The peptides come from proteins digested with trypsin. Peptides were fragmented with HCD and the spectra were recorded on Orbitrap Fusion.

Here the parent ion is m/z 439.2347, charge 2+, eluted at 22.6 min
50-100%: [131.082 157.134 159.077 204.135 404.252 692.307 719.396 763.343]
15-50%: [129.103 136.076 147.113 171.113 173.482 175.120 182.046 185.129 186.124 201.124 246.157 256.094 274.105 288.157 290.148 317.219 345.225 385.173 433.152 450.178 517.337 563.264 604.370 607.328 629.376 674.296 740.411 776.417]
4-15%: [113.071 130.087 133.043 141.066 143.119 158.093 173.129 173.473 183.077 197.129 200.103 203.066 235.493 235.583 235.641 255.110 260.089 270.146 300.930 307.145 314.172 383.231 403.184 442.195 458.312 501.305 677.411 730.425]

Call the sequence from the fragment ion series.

The precursor ion at m/z 439.2347 carries charge 2+, so its neutral mass is 876.455 Da.

y ladder (C-terminus first), start = water + proton (19.018):
y1 147.113: +128.095 = K
y2 204.135: +57.022 = G
y3 317.219: +113.084 = L/I
y4 404.252: +87.033 = S
y5 517.337: +113.085 = L/I
y6 604.370: +87.033 = S
y7 719.396: +115.026 = D
y8 776.417: +57.021 = G
The whole peptide (MH+) lies 101.05 above the last y ion, matching T

b ions in order from the N-terminus, measured from a proton (1.007):
b2 159.077: +158.070 = possibly A + S, or G + T
b3 274.105: +115.028 = D

Peptide matched to the spectrum: TGDSISIGK, computed mass 876.455 Da. The masses do not tell L from I, so that choice is not read from the ladders.

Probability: 99%
Peak identities:
y1 147.113
y2 204.135
y3 317.219
y4 404.252
y5 517.337
y6 604.370
y7 719.396
y8 776.417
b2 159.077
b3 274.105
y1-H2O 129.103
y1-NH3 130.087
y2-H2O 186.124
b2-H2O 141.066
b3-H2O 256.094
a2 131.082
int(GDS) 260.089
int(SIS-H2O) 270.146
int(SIS) 288.157
int(DSIS) 403.184